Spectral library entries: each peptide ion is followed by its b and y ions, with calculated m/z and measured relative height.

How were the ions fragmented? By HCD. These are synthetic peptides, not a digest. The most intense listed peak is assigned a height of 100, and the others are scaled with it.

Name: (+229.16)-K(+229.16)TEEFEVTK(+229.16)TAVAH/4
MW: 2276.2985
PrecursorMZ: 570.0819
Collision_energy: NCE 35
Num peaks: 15
156.077 96 y1
227.114 32 y2
294.218 5 b1++
326.182 3 y3
409.263 7 b3++
473.784 15 b4++
547.318 14 b5++
594.020 23 b9+++
611.840 26 b6++
627.703 40 b10+++
651.382 98 b11+++
661.374 14 b7++
684.405 100 b12+++
708.084 85 b13+++
711.898 4 b8++

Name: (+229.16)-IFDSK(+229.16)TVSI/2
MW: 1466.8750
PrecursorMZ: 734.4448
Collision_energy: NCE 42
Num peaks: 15
132.102 1 y1
219.134 4 y2
343.254 71 b1
490.323 27 b2
525.323 20 b5++
575.847 34 b6++
605.350 100 b3
625.381 13 b7++
668.897 8 b8++
692.382 15 b4
776.508 7 y5
863.540 32 y6
978.567 14 y7
1049.640 2 b5
1125.635 17 y8

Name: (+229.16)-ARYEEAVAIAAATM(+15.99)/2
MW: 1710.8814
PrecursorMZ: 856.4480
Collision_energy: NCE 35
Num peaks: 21
166.053 35 y1
267.101 55 y2
301.207 5 b1
338.138 9 y3
409.175 4 y4
457.308 3 b2
524.785 27 b7++
560.303 99 b8++
616.845 81 b9++
652.364 100 b10++
687.883 42 b11++
723.401 11 b12++
749.414 3 b4
878.457 6 b5
949.494 5 b6
1048.562 10 b7
1119.600 30 b8
1232.684 10 b9
1303.721 10 b10
1374.758 8 b11
1445.795 4 b12

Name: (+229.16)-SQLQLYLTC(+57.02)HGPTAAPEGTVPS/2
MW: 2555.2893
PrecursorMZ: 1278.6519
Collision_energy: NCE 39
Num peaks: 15
203.103 45 y2
445.261 53 b2
558.345 48 b3
686.403 81 b4
765.900 63 b11++
799.488 100 b5
864.951 49 b13++
900.469 50 b14++
935.988 98 b15++
962.551 80 b6
1049.035 16 b17++
1075.635 55 b7
1176.683 57 b8
1336.713 18 b9
1473.772 24 b10

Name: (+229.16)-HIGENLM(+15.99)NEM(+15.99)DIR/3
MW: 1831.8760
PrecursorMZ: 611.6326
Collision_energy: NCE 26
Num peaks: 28
175.119 11 y1
269.171 5 b3++
288.203 52 y2
333.692 13 b4++
367.229 12 b1
390.714 100 b5++
397.179 5 y6++
403.230 6 y3
447.256 69 b6++
470.697 11 y7++
480.313 9 b2
520.773 39 b7++
527.239 12 y8++
537.335 4 b3
550.265 13 y4
577.795 8 b8++
642.316 9 b9++
666.377 11 b4
679.308 10 y5
715.834 2 b10++
733.834 1 y12++
773.347 12 b11++
780.420 22 b5
793.351 35 y6
893.504 9 b6
940.386 20 y7
1040.540 3 b7
1053.470 2 y8

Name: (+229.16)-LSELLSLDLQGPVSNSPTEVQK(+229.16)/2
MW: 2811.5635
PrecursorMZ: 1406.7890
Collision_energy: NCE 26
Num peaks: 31
343.254 9 b1
376.276 40 y1
430.286 6 b2
504.334 40 y2
559.329 19 b3
603.403 25 y3
672.413 21 b4
732.445 8 y4
785.497 58 b5
833.493 2 y5
872.529 30 b6
930.546 40 y6
985.613 32 b7
1017.578 32 y7
1100.640 77 b8
1131.621 13 y8
1213.724 36 b9
1218.653 36 y9
1235.666 4 y21++
1341.783 77 b10
1398.804 100 b11
1414.774 28 y11
1471.795 64 y12
1594.925 11 b13
1599.854 15 y13
1681.957 4 b14
1712.938 19 y14
1796.000 4 b15
1827.965 8 y15
1883.032 4 b16
1941.049 2 y16

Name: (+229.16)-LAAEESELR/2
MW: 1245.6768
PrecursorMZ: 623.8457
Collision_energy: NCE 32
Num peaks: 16
175.119 47 y1
288.203 88 y2
343.254 33 b1
414.291 19 b2
417.246 3 y3
485.328 16 b3
504.278 28 y4
614.371 40 b4
633.320 21 y5
743.414 47 b5
762.363 9 y6
830.446 29 b6
833.400 21 y7
904.437 58 y8
959.488 100 b7
1072.572 26 b8

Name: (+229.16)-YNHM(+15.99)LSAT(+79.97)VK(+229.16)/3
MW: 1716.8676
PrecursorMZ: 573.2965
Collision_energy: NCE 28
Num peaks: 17
322.671 43 b3++
376.276 65 y1
393.234 2 b1
396.189 100 b4++
452.731 48 b5++
464.259 13 y6++
475.344 37 y2
496.247 28 b6++
507.276 11 b2
531.766 14 b7++
537.777 3 y7++
644.335 19 b3
656.358 4 y3
727.395 7 y4
791.371 4 b4
814.427 11 y5
927.511 4 y6

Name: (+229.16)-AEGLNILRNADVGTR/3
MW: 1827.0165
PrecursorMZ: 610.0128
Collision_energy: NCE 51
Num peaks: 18
175.119 78 y1
276.167 9 y2
301.207 28 b1
333.188 11 y3
430.250 38 b2
432.257 100 y4
487.271 89 b3
547.283 5 y5
548.837 2 b8++
600.355 47 b4
605.859 2 b9++
618.321 5 y6
698.891 8 b11++
699.894 6 y13++
714.398 63 b5
732.363 6 y7
827.482 7 b6
940.567 2 b7

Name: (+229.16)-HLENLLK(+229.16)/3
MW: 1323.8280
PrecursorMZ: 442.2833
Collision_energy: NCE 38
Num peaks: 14
184.118 6 b1++
240.660 7 b2++
305.182 24 b3++
362.203 37 b4++
367.229 81 b1
376.276 100 y1
418.745 4 b5++
480.313 26 b2
489.360 69 y2
602.444 7 y3
609.356 19 b3
716.487 4 y4
723.399 33 b4
836.483 3 b5